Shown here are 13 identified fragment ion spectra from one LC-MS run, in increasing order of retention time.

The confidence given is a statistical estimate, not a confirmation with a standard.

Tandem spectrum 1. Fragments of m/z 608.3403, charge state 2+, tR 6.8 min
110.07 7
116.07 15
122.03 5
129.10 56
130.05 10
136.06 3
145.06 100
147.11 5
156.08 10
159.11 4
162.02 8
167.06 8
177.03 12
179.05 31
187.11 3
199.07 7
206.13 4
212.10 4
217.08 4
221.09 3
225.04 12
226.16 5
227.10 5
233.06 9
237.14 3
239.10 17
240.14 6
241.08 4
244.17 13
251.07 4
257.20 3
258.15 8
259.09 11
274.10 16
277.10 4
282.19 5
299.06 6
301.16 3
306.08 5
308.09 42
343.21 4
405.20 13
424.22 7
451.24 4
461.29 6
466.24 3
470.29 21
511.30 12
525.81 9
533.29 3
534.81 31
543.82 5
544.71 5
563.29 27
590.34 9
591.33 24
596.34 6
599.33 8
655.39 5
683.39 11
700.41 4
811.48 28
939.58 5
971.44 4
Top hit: SVRGPSVKKEE - very high, 99%
PTMs: none; Chemical formula: C51H90N16O18; Share of listed intensity explained: 24%; Order not fixed by the main ion series: S1-V2, G4-V7
Peak identities:
277.10	y2+
405.20	y3+
533.29	y4+
187.11	b2+
343.21	b3+
683.39	b7+
811.48	b8+
939.58	b9+
470.29	b9++
534.81	b10++
130.05	y1-H2O+
259.09	y2-H2O+
461.29	b9-H2O++
525.81	b10-H2O++
159.11	a2+
655.39	a7+
599.33	precursor-H2O++

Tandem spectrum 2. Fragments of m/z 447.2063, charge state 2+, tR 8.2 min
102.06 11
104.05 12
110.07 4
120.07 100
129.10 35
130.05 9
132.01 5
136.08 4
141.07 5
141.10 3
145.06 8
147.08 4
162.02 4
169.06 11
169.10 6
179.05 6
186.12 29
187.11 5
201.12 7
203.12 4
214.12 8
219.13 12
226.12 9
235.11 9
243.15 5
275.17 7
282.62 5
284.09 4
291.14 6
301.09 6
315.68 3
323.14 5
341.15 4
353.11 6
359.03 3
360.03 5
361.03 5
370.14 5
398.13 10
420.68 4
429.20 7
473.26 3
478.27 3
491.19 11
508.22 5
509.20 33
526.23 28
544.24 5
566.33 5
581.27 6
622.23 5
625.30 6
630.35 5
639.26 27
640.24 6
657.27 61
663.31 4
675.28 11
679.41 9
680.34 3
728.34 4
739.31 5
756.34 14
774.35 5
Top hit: EGDNKMVT - very high, 99%
PTMs: none; Chemical formula: C35H60N10O15S; Share of listed intensity explained: 46%; Order not fixed by the main ion series: E1-N4
Peak identities:
120.07	y1+
219.13	y2+
478.27	y4+
544.24	b5+
675.28	b6+
774.35	b7+
201.12	y2-H2O+
169.06	b2-H2O+
284.09	b3-H2O+
398.13	b4-H2O+
526.23	b5-H2O+
657.27	b6-H2O+
756.34	b7-H2O+
102.06	a1+
243.15	internal NK
473.26	internal NKMV
104.05	Imm-M

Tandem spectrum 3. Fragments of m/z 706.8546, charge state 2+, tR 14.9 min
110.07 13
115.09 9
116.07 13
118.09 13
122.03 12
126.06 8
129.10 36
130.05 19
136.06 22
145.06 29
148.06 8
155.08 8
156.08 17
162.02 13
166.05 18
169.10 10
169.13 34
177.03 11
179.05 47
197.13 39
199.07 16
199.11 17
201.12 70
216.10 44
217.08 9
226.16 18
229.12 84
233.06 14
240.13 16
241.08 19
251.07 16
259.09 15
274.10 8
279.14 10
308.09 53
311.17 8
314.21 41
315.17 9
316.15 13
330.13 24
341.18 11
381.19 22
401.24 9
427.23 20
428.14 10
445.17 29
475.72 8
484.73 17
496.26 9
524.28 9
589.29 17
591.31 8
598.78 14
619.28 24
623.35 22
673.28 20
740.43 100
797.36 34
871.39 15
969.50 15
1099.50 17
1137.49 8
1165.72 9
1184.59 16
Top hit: VESQNDPKNSPVV - very high, 99%
PTMs: none; Chemical formula: C59H97N17O23; Share of listed intensity explained: 37%; Order not fixed by the main ion series: V1-E2, N5-D6, P7-N9
Peak identities:
118.09	y1+
314.21	y3+
401.24	y4+
740.43	y7+
969.50	y9+
1184.59	y11+
229.12	b2+
316.15	b3+
673.28	b6+
1099.50	b10+
598.78	b11++
201.12	a2+
341.18	internal DPK
427.23	internal PKNS
445.17	internal SQND
524.28	internal PKNSP
623.35	internal PKNSPV

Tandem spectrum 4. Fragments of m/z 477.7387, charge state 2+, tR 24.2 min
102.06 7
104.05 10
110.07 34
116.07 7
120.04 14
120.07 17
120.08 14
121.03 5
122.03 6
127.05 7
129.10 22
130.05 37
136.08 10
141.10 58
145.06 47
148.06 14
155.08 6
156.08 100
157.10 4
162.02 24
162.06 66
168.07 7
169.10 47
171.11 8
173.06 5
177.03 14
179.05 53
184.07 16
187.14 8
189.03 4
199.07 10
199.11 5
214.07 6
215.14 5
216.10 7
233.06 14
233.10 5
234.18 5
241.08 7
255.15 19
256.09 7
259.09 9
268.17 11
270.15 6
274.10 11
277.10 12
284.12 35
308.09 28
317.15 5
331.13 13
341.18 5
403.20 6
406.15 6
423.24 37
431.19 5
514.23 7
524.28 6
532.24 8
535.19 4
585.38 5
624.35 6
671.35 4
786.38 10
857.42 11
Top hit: PADFTPAVH - very high, 99%
PTMs: none; Chemical formula: C44H63N11O13; Share of listed intensity explained: 41%; Order not fixed by the main ion series: P6-A7
Peak identities:
156.08	y1+
255.15	y2+
423.24	y4+
524.28	y5+
671.35	y6+
786.38	y7+
857.42	y8+
169.10	b2+
284.12	b3+
431.19	b4+
532.24	b5+
514.23	b5-H2O+
141.10	a2+
403.20	a4+
268.17	internal PAV
270.15	internal TPA
110.07	Imm-H
120.08	Imm-F

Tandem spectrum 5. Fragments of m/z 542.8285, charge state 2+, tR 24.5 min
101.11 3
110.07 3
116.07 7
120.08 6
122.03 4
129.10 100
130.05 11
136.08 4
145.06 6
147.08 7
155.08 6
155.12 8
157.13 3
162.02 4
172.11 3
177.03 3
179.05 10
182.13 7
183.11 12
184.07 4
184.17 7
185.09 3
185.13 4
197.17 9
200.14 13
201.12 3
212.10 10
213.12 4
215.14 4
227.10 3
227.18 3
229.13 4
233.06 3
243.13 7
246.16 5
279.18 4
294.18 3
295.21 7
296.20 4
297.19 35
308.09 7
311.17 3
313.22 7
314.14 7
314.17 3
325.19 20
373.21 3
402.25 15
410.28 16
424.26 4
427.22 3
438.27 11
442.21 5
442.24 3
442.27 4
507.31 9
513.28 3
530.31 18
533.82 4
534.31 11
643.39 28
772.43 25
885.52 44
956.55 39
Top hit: KALELQGVRA - very high, 99%
PTMs: none; Chemical formula: C47H85N15O14; Share of listed intensity explained: 44%; Order not fixed by the main ion series: G7-V8, R9-A10
Peak identities:
246.16	y2+
402.25	y4+
530.31	y5+
643.39	y6+
772.43	y7+
885.52	y8+
956.55	y9+
200.14	b2+
313.22	b3+
442.27	b4+
229.13	y2-NH3+
513.28	y5-NH3+
182.13	b2-H2O+
183.11	b2-NH3+
295.21	b3-H2O+
296.20	b3-NH3+
424.26	b4-H2O+
101.11	a1+
533.82	precursor-H2O++
534.31	precursor-NH3++
157.13	internal AL-CO
185.13	internal AL
215.14	internal LE-CO
243.13	internal LE
314.17	internal ALE

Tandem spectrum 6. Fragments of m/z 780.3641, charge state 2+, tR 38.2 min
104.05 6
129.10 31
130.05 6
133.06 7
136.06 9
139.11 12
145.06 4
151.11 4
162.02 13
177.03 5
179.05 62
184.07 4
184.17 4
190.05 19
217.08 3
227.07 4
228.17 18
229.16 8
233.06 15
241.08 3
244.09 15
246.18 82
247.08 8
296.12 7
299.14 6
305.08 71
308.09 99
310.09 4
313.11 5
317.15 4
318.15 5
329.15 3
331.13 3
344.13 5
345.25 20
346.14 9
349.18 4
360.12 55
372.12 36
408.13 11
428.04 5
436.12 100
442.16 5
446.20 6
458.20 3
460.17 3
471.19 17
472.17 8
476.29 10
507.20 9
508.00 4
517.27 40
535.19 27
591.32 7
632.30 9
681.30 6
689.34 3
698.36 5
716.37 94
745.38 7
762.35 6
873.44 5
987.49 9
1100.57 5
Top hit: DQSELNQLDPASSR - high, 90%
PTMs: none; Chemical formula: C62H102N20O27; Share of listed intensity explained: 11%; Order not fixed by the main ion series: D1-Q2, P10-A11, S12-R14
Peak identities:
349.18	y3+
517.27	y5+
632.30	y6+
745.38	y7+
873.44	y8+
987.49	y9+
1100.57	y10+
244.09	b2+
331.13	b3+
460.17	b4+
227.07	b2-NH3+
313.11	b3-H2O+
442.16	b4-H2O+

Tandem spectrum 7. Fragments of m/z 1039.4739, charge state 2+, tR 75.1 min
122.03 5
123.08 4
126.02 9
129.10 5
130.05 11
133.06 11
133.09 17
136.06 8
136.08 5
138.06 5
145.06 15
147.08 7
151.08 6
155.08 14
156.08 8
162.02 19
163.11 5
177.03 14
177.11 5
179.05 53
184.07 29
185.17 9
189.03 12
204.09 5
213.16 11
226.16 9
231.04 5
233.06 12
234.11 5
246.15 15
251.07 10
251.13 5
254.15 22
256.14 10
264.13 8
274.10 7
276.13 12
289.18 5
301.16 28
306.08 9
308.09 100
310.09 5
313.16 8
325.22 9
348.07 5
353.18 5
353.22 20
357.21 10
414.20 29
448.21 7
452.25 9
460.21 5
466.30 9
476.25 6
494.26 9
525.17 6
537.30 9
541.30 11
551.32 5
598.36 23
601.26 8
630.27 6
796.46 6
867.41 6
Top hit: MYDDIANSEENPTPGVVIN - high, 90%
PTMs: none; Chemical formula: C88H136N22O34S; Share of listed intensity explained: 9%; Order not fixed by the main ion series: M1-D4, I5-N11, P12-T13, P14-V17
Peak identities:
133.06	y1+
246.15	y2+
598.36	y6+
796.46	y8+
525.17	b4+
136.08	Imm-Y

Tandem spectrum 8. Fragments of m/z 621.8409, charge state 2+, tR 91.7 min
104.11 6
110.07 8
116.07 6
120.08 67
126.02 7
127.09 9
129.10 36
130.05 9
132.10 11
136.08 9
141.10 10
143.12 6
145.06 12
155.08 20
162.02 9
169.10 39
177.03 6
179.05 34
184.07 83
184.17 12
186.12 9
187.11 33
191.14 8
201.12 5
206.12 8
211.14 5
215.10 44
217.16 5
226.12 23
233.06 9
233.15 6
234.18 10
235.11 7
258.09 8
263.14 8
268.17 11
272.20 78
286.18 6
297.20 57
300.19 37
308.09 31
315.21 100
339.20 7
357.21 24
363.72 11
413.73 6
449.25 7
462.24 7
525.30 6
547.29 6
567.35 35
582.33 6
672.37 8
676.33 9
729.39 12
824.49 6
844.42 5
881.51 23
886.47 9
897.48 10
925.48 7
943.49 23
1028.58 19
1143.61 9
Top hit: VDFGKEPLGPAL - very high, 99%
PTMs: none; Chemical formula: C58H91N13O17; Share of listed intensity explained: 35%; Order not fixed by the main ion series: P7-L8, P10-A11
Peak identities:
132.10	y1+
300.19	y3+
357.21	y4+
567.35	y6+
824.49	y8+
881.51	y9+
1028.58	y10+
1143.61	y11+
215.10	b2+
547.29	b5+
676.33	b6+
886.47	b8+
943.49	b9+
339.20	y4-H2O+
925.48	b9-H2O+
187.11	a2+
226.12	internal GPA
268.17	internal PLG
462.24	internal FGKE
120.08	Imm-F

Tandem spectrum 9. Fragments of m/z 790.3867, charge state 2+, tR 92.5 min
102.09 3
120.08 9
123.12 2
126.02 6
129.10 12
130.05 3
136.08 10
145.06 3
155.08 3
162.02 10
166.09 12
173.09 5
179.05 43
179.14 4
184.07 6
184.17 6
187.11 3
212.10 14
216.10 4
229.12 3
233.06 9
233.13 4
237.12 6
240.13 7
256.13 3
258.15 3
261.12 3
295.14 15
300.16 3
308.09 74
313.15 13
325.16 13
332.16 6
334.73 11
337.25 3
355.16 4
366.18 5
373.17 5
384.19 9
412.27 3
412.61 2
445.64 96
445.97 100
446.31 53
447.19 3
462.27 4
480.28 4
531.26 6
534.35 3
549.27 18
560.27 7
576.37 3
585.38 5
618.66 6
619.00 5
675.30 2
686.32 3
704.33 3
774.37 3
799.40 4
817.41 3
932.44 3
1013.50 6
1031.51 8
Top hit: EKDPYALDVPNTAF - very high, 99%
PTMs: none; Chemical formula: C72H106N16O24; Share of listed intensity explained: 16%; Order not fixed by the main ion series: E1-K2, P4-A6, P10-T12
Peak identities:
166.09	y1+
237.12	y2+
549.27	y5+
258.15	b2+
373.17	b3+
704.33	b6+
817.41	b7+
932.44	b8+
1031.51	b9+
531.26	y5-H2O+
240.13	b2-H2O+
355.16	b3-H2O+
686.32	b6-H2O+
799.40	b7-H2O+
1013.50	b9-H2O+
120.08	Imm-F
136.08	Imm-Y

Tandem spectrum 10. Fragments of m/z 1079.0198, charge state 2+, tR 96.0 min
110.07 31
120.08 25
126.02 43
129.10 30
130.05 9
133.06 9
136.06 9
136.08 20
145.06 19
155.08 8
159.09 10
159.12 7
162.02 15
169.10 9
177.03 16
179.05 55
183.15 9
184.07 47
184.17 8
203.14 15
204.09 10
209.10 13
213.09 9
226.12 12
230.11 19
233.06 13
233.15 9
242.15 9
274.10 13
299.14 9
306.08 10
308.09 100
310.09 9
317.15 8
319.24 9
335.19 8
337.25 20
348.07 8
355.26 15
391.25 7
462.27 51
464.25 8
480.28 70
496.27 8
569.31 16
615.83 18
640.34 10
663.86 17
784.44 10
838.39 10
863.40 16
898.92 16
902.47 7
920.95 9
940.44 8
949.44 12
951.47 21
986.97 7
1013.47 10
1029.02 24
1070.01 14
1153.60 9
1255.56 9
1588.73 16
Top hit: STQFGGYAKEADYVAHATQL - high, 90%
PTMs: none; Chemical formula: C96H141N25O32; Share of listed intensity explained: 22%; Order not fixed by the main ion series: S1-Q3, F4-D12, Y13-V14
Peak identities:
569.31	y5+
640.34	y6+
902.47	y8+
920.95	y17++
317.15	b3+
1255.56	b12+
1588.73	b15+
863.40	b16++
898.92	b17++
949.44	b18++
1013.47	b19++
242.15	y2-H2O+
299.14	b3-H2O+
1070.01	precursor-H2O++
110.07	Imm-H
120.08	Imm-F
136.08	Imm-Y

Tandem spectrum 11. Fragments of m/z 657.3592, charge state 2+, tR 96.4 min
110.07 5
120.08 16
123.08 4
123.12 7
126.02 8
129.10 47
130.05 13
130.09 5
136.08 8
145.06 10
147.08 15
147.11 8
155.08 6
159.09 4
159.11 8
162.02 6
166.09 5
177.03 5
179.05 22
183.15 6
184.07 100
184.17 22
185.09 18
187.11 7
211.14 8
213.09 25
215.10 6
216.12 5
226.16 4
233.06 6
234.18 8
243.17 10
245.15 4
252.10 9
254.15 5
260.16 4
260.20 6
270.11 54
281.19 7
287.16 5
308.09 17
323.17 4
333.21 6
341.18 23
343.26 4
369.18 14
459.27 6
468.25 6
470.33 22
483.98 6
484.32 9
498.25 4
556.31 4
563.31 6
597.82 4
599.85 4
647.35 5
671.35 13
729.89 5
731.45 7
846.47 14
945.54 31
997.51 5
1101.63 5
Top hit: DPGVVDNFPLLK - very high, 99%
PTMs: none; Chemical formula: C61H96N14O18; Share of listed intensity explained: 44%; Order not fixed by the main ion series: N7-F8, P9-L10
Peak identities:
147.11	y1+
260.20	y2+
470.33	y4+
731.45	y6+
846.47	y7+
945.54	y8+
1101.63	y10+
599.85	y11++
213.09	b2+
270.11	b3+
369.18	b4+
468.25	b5+
129.10	y1-H2O+
130.09	y1-NH3+
243.17	y2-NH3+
252.10	b3-H2O+
185.09	a2+
341.18	a4+
254.15	internal PGV
120.08	Imm-F

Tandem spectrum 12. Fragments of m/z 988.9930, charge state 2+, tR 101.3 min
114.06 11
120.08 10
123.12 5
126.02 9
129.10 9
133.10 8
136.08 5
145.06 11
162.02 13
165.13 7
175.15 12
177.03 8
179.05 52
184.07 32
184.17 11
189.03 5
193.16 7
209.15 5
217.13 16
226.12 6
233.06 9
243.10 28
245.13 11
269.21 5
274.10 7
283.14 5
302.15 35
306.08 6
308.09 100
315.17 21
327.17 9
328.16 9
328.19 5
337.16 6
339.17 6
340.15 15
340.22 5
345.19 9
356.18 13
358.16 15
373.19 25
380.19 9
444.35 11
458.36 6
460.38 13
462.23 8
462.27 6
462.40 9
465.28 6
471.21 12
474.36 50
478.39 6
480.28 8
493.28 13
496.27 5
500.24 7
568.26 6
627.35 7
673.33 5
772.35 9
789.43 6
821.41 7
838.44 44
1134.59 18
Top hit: [Acetyl]-AELDPFGAPAGAPGGPALGNGV - high, 90%
PTMs: acetylation on the N-terminus; Chemical formula: C88H133N23O29; Share of listed intensity explained: 21%; Order not fixed by the main ion series: F6-G7, P9-A12, P13-G15, P16-V22
Peak identities:
627.35	y7+
838.44	y10+
1134.59	y14+
114.06	b1+
243.10	b2+
356.18	b3+
471.21	b4+
568.26	b5+
772.35	b7+
328.16	y4-H2O+
821.41	y10-NH3+
328.19	a3+
120.08	Imm-F

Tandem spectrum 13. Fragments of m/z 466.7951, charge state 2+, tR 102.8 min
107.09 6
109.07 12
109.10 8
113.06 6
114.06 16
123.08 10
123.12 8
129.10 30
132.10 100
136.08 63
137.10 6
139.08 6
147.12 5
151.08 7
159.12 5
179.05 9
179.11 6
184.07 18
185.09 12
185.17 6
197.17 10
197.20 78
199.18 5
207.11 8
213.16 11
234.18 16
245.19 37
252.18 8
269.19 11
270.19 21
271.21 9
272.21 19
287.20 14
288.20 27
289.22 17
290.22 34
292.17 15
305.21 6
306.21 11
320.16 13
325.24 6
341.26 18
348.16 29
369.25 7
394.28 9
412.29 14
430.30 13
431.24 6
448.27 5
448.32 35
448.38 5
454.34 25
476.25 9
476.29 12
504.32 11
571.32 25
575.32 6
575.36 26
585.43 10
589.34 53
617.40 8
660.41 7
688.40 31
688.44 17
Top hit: [Acetyl]-AAYKLVLI - very high, 99%
PTMs: acetylation on the N-terminus; Chemical formula: C46H77N9O11; Share of listed intensity explained: 43%; Order not fixed by the main ion series: none
Peak identities:
132.10	y1+
245.19	y2+
585.43	y5+
114.06	b1+
185.09	b2+
348.16	b3+
476.25	b4+
589.34	b5+
688.40	b6+
571.32	b5-H2O+
320.16	a3+
660.41	a6+
341.26	internal KLV
454.34	internal KLVL
476.29	internal AYKL
504.32	internal YKLV
136.08	Imm-Y

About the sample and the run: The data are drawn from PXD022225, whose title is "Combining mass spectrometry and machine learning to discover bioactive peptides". The sample analysed here came from Mus musculus. Conditions of this sample: material: liver; strain: C57BL/KS; genotype: Lepr db/+; health: lean control; time: age 15 weeks. Measurement was carried out with no protease digestion. The peptide ions were fragmented by HCD.